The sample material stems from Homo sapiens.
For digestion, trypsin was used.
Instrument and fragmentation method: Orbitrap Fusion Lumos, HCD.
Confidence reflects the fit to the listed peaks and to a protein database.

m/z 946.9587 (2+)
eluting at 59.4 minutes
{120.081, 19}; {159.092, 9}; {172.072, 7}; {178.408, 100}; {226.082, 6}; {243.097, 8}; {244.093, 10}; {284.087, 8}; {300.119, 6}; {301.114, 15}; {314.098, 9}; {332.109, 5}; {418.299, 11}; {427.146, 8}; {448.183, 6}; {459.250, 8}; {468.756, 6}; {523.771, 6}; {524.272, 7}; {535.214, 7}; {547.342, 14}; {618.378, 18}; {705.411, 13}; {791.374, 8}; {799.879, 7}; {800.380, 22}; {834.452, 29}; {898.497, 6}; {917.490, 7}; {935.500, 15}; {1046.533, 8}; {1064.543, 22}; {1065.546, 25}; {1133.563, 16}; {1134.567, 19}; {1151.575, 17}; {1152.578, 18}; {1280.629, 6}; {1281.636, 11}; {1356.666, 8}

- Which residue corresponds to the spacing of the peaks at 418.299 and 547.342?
  The observed gap, 129.043, agrees with the residue mass of glutamate (E), 129.043.

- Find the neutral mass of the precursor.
  1891.903 Da [(m/z − 1.00728) × 2].

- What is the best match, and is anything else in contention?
  1. (tmtpro)-LEASETESFGNEIY (99%)

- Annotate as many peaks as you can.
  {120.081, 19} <immonium F>; {159.092, 9} <?>; {172.072, 7} <?>; {178.408, 100} <?>; {226.082, 6} <?>; {243.097, 8} <?>; {244.093, 10} <?>; {284.087, 8} <?>; {300.119, 6} <?>; {301.114, 15} <int. GNE>; {314.098, 9} <?>; {332.109, 5} <?>; {418.299, 11} <b1>; {427.146, 8} <?>; {448.183, 6} <int. FGNE>; {459.250, 8} <?>; {468.756, 6} <?>; {523.771, 6} <?>; {524.272, 7} <?>; {535.214, 7} <?>; {547.342, 14} <b2>; {618.378, 18} <b3>; {705.411, 13} <b4>; {791.374, 8} <?>; {799.879, 7} <?>; {800.380, 22} <?>; {834.452, 29} <b5>; {898.497, 6} <?>; {917.490, 7} <b6-H2O>; {935.500, 15} <b6>; {1046.533, 8} <b7-H2O>; {1064.543, 22} <b7>; {1065.546, 25} <b7 isotope>; {1133.563, 16} <b8-H2O>; {1134.567, 19} <b8-H2O isotope>; {1151.575, 17} <b8>; {1152.578, 18} <b8 isotope>; {1280.629, 6} <b9-H2O>; {1281.636, 11} <?>; {1356.666, 8} <?>

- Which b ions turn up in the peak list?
  b1, b2, b3, b4, b5, b6, b7 and b8.

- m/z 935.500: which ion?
  Ion b6 is the peak at m/z 935.500: the first 6 residues (LEASET), charge 1+.

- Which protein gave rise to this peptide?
  mRNA cap guanine-N(7) methyltransferase (RNMT, O43148), residues 328 to 341.